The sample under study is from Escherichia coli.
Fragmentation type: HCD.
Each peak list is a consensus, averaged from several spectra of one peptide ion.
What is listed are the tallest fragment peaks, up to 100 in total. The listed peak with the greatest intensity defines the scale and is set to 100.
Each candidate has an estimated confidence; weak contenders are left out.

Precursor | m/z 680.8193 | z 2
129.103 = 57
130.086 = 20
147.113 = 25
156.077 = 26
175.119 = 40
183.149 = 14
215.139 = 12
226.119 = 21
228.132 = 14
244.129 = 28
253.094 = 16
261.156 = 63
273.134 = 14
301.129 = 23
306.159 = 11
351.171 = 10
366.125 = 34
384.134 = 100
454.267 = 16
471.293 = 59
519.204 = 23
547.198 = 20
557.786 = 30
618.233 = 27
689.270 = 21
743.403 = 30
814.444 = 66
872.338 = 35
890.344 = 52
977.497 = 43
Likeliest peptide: MDHYAASNPLNK
How sure: secure, 99%
Modifications: none
Chemical formula: C58H89N17O19S
Share of listed intensity explained: 86%
Bonds covered: 8 of 11
Source protein: Cytochrome bd-I ubiquinol oxidase subunit 2 (cydB, P0ABK2)
Protein positions: 235-246
Organism: Escherichia coli
Fragment annotation: y1 at 147.113, y2 at 261.156, y4 at 471.293, y7 at 743.403, y8 at 814.444, y9 at 977.497, y10 2+ at 557.786, b3 at 384.134, b4 at 547.198, b5 at 618.233, b6 at 689.270, b8 at 890.344, y1-H2O at 129.103, y1-NH3 at 130.086, y2-NH3 at 244.129, y4-NH3 at 454.267, b3-H2O at 366.125, b8-H2O at 872.338, a4 at 519.204, int(LN) at 228.132, int(DH) at 253.094, int(HY-CO) at 273.134, int(HY) at 301.129